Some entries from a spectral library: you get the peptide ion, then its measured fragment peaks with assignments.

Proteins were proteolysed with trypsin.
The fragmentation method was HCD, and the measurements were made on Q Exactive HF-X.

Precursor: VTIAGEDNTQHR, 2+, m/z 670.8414
956.431  999 = y8
1027.470  989 = y9
201.127  630 = b2
296.201  622 = b3-H2O
175.122  480 = y1
514.240  477 = y9 2+
570.782  417 = y10 2+
515.327  384
220.096  382
173.131  289 = a2
654.233  271
321.161  265
1140.558  250 = y10
770.368  234 = y6
504.230  233
621.309  223 = y11 2+
129.104  209
183.116  202 = b2-H2O
187.147  199 = internal TI-CO
478.721  196 = y8 2+
133.063  186
899.413  179 = y7
740.860  168
655.340  164 = y5
1007.456  162
215.143  161 = internal TI
1120.542  159
203.070  152
314.212  142 = b3
334.181  140
661.836  139 = precursor-H2O 2+
682.291  132
312.184  129 = y2
797.401  123
286.180  115 = internal TIA
300.928  113
357.258  106 = a4
185.132  106 = internal IA
653.328  105
590.303  101
447.689  98
561.275  96
345.072  94
505.227  92
662.326  91 = precursor-NH3 2+
490.233  90
128.109  88
434.244  86
157.135  83 = internal IA-CO
560.773  81
147.115  80
385.249  80 = b4
894.368  79
690.332  77
939.402  75 = y8-NH3
136.077  74
300.158  71
440.239  67 = y3
604.289  66
652.429  65
541.290  65 = y4
305.186  65
627.330  65
1010.441  63 = y9-NH3
Estimated confidence: 99%

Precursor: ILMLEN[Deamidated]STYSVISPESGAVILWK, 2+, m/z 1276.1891
1186.661  999 = y11
1099.632  819 = y10
1423.801  727
926.583  568
1299.748  564 = y12
358.220  491 = b3
227.179  483 = b2
318.186  455
446.284  343 = y3
1485.854  332 = y14
559.370  320 = y4
333.198  297 = y2
229.122  283
120.083  275
417.258  254
603.354  227
342.207  212
487.266  211 = internal LMLE
1398.814  211 = y13
949.436  198
983.449  181
475.296  177
201.126  174 = internal IS
716.442  165
1648.872  162
540.271  155
1062.521  149
199.183  147 = a2
245.135  143 = internal LM
495.179  137
374.176  133
854.477  131
741.394  126
600.355  119 = b5
802.401  118 = b7
836.371  113
147.115  110 = y1
873.541  107 = y8
1749.959  105 = y16
219.153  104
498.227  102
1176.597  102
471.306  101 = b4
171.115  100 = internal AV
628.306  97
1457.792  97
928.579  96
356.222  96
558.284  95
313.198  94
965.439  92
654.351  90
1952.012  89 = y18
427.187  86
429.241  86
243.137  85 = internal LE
1686.900  84
247.148  84
692.333  84
411.232  84
217.085  82 = internal ES
658.438  82 = y5
767.430  81
300.954  81
Estimated confidence: 95%

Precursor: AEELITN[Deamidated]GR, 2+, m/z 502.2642
790.406  999
185.168  910
903.491  256
201.090  210 = b2
147.115  207
213.163  204
733.410  203
818.480  197
335.197  187
186.090  187
169.063  185
448.222  179 = y4
232.144  161 = y2
173.095  145 = a2
561.308  138 = y5
129.104  118
689.430  109
130.088  108
330.135  104 = b3
143.084  100
129.068  95
367.209  91
803.438  88 = y7
102.057  87 = immonium E
196.148  81
347.172  74 = y3
674.394  73 = y6
248.164  66
703.374  65
772.395  64
523.269  61
260.200  60
115.089  60
588.381  57
325.120  54
110.073  51
438.206  51
224.143  49
885.481  48
599.360  48
452.250  47
292.145  47
175.122  47 = y1
152.037  45
141.068  45
559.279  44
343.130  44
800.473  43
274.192  42
244.170  42
448.285  41
155.084  40
395.208  40
315.136  35
780.397  35
136.078  35
636.355  34
487.328  34
579.328  34
456.213  33
425.264  33
430.235  33
262.144  32
667.320  31
Estimated confidence: 99%